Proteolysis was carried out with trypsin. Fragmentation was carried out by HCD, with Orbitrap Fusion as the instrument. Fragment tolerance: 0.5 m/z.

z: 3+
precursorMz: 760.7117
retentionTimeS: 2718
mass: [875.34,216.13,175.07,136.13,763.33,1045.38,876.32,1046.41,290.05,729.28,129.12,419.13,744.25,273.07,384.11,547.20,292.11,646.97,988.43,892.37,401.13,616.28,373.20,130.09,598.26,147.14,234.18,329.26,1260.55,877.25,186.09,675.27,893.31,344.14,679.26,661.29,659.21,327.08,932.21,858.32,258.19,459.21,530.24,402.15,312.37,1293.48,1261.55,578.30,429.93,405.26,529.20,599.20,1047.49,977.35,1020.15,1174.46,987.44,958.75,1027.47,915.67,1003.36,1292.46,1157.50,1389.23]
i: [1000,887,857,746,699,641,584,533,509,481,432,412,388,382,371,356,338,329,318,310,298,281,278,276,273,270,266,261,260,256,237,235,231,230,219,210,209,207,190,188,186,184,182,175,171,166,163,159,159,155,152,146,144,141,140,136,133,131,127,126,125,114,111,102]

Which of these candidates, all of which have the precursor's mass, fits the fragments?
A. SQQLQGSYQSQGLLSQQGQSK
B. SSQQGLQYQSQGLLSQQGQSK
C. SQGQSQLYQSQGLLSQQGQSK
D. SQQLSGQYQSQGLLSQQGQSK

Candidate C.

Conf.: 99%
Fragment ions: 875.34 [y8] | 216.13 [b2] | 136.13 [imm. Y] | 1045.38 [y10] | 876.32 [y8+i] | 1046.41 [y10+i] | 729.28 [b7] | 129.12 [y1-H2O] | 419.13 [y4] | 744.25 [y7-H2O] | 273.07 [b3] | 384.11 [b4-NH3] | 547.20 [y5] | 646.97 [b12²⁺] | 988.43 [y9] | 892.37 [b8] | 401.13 [b4] | 616.28 [b6] | 598.26 [b6-H2O] | 147.14 [y1] | 234.18 [y2] | 1260.55 [y12] | 675.27 [y6] | 344.14 [y3-H2O] | 858.32 [y8-NH3 or b16-H2O²⁺] | 530.24 [y5-NH3] | 1261.55 [y12+i] | 578.30 [y11-H2O²⁺] | 529.20 [y5-H2O] | 1027.47 [y10-H2O] | 1003.36 [b9-NH3] | 1292.46 [b12]